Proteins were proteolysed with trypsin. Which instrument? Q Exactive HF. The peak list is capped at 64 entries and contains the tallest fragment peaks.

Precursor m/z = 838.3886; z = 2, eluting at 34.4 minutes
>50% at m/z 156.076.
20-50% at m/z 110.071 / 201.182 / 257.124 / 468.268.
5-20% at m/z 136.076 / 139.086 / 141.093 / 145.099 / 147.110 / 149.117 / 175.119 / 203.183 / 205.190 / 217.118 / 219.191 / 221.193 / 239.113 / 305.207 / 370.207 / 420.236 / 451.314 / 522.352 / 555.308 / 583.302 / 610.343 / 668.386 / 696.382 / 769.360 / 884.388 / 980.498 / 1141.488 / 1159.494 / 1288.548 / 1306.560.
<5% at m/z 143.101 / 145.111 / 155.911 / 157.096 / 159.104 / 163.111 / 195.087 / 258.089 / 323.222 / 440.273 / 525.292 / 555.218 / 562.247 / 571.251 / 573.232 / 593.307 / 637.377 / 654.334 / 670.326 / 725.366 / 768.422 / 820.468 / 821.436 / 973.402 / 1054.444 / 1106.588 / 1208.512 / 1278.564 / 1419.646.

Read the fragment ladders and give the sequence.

The precursor appears at m/z 838.3886 with charge 2+; its neutral mass is 1674.763 Da.

The y-ion series, read from the C-terminus, with a start of 19.018 (water plus a proton):
y1 156.076: +137.058 = H
y2 257.124: +101.048 = T
y3 370.207: +113.083 = L/I
y? 1208.512: +838.305 = a stretch of undetermined residues
Step from the final y ion to the whole peptide (MH+): 467.26 = Y with the terminal +304.21

For the b series, read from the N-terminus and start from a proton (1.007):
b1 468.268: +467.261 = Y with the terminal +304.21
b2 525.292: +57.024 = G
b3 654.334: +129.042 = E
b4 769.360: +115.026 = D
b5 884.388: +115.028 = D
b? 1159.494: +275.106 = tentatively M(+15.99) + Q, order unknown
b? 1306.560: +147.066 = F
b? 1419.646: +113.086 = L/I
From the last b ion to the whole peptide (MH+ - H2O): 238.11 = tentatively H + T, order unknown

Putting the steps together: [+304.2054]-YGEDD[gap 275.106]FLTH. This is not a full sequence. Mass does not tell L from I, so L stands for either.

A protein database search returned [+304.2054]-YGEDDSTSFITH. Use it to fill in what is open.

275.106 = STS (calculated 275.112)
The peptide's calculated mass is 1674.768 Da.

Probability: 0.99
Labelled peaks: 156.076 (y1) | 110.071 (imm. H) | 257.124 (y2) | 468.268 (b1) | 239.113 (y2-H2O) | 1141.488 (b8-H2O) | 884.388 (b5) | 769.360 (b4) | 1306.560 (b9) | 1288.548 (b9-H2O) | 1159.494 (b8) | 370.207 (y3) | 305.207 (tag ion) | 136.076 (imm. Y) | 654.334 (b3) | 440.273 (a1) | 1278.564 (a9) | 525.292 (b2) | 1419.646 (b10) | 1054.444 (b7-H2O) | 1208.512 (y11)